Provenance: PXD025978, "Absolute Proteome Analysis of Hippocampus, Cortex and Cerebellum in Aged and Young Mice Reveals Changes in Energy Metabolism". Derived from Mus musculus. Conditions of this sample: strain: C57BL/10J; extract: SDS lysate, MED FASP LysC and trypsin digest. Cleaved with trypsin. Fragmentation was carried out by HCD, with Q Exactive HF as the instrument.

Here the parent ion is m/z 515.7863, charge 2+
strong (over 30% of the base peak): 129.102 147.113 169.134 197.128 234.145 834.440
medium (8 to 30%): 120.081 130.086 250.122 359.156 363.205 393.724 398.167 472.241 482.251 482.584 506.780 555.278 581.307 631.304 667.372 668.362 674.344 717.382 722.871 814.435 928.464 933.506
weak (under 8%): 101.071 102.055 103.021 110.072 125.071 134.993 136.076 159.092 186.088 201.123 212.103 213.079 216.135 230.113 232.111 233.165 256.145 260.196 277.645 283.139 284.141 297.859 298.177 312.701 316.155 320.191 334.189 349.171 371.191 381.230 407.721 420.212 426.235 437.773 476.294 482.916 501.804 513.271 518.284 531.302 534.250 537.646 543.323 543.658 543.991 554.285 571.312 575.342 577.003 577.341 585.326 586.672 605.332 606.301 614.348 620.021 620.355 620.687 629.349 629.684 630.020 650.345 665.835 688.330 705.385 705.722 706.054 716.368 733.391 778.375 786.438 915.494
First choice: PVTQELICK
Probability correct: 99%
Mods: none; Theoretical neutral mass: 1029.5529 Da; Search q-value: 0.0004; Termini: one end was not made by the enzyme
Peak labels:
mz,ion
101.071,Imm-Q
102.055,Imm-E
129.102,y1-H2O
130.086,y1-NH3
147.113,y1
169.134,a2
197.128,b2
232.111,y2-H2O
250.122,y2
298.177,b3
359.156,internal TQE
363.205,y3
371.191,internal QEL
426.235,b4
472.241,internal TQEL
476.294,y4
506.780,p-H2O^2
555.278,b5
605.332,y5
650.345,b6-H2O
668.362,b6
716.368,y6-NH3
733.391,y6
834.440,y7
915.494,y8-H2O
933.506,y8